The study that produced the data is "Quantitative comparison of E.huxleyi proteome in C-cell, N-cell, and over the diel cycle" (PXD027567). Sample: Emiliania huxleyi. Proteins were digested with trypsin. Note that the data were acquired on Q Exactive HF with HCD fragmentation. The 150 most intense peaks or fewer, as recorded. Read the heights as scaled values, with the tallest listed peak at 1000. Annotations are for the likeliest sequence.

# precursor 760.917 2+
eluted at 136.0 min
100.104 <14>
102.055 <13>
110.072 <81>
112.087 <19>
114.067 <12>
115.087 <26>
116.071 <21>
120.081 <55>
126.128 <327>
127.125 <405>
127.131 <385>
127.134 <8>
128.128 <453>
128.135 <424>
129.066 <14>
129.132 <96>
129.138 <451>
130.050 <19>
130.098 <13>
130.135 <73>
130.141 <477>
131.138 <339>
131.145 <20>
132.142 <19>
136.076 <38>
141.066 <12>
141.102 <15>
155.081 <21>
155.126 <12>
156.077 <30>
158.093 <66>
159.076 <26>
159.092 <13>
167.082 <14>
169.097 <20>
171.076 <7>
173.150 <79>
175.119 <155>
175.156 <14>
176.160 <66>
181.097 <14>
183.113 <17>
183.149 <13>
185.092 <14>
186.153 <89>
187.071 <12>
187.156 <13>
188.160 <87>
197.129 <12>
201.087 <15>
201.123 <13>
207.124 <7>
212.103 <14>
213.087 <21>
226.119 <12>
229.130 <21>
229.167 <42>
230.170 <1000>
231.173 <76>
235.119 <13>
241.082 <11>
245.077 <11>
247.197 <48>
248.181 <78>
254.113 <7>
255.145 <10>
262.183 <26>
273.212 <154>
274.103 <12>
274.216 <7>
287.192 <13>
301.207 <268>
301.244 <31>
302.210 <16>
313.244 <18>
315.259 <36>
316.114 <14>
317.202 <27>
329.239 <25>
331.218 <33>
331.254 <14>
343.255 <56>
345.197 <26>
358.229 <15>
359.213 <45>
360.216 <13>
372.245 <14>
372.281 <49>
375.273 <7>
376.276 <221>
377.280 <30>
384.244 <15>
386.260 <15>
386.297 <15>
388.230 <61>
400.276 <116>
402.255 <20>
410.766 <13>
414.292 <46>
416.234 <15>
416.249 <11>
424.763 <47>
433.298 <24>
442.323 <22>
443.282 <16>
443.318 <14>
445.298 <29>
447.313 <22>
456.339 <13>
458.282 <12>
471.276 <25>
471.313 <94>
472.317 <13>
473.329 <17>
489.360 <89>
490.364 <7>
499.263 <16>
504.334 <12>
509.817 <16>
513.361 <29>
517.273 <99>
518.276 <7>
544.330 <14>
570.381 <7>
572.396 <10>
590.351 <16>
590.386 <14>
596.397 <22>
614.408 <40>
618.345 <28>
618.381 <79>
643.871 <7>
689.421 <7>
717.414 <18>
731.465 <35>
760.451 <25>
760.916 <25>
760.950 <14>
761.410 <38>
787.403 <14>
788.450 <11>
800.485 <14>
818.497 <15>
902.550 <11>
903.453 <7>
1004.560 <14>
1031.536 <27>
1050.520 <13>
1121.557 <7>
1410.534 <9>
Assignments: 102.055 imm. E, 112.087 imm. R-NH3, 120.081 imm. F, 126.128 reporter, 127.125 reporter, 127.131 reporter, 127.134 reporter, 128.128 reporter, 128.135 reporter, 129.132 reporter, 129.138 reporter, 130.135 reporter, 130.141 reporter, 131.138 reporter, 131.145 reporter, 132.142 reporter isotope, 158.093 y1-NH3, 175.119 y1, 229.130 y2-NH3, 230.170 whole tag, 231.173 whole tag isotope, 273.212 a1, 274.103 SAD internal, 274.216 a1 isotope, 301.207 b1, 302.210 b1 isotope, 316.114 ADE internal, 372.281 a2, 388.230 y4, 400.276 b2, 443.318 a3, 471.313 b3, 472.317 b3 isotope, 499.263 y5-H2O, 517.273 y5, 518.276 y5 isotope, 590.386 a4, 618.381 b4, 731.465 b5, 760.916 precursor++, 800.485 b6-H2O, 818.497 b6, 903.453 y9, 1004.560 b8, 1050.520 y10, 1121.557 y11
Likeliest peptide: [TMT6plex]-AVAFLSADEAAAR, probability 99%
Explained intensity: 70%
Bond coverage: 9 of 12
From protein: Tyrosine specific protein phosphatases domain-containing protein (EHUX00137_LOCUS9633, R1DE78)
Protein's organism: Emiliania huxleyi
Measured neutral mass: 1519.819 Da
Order not shown by the fragments: A7-D8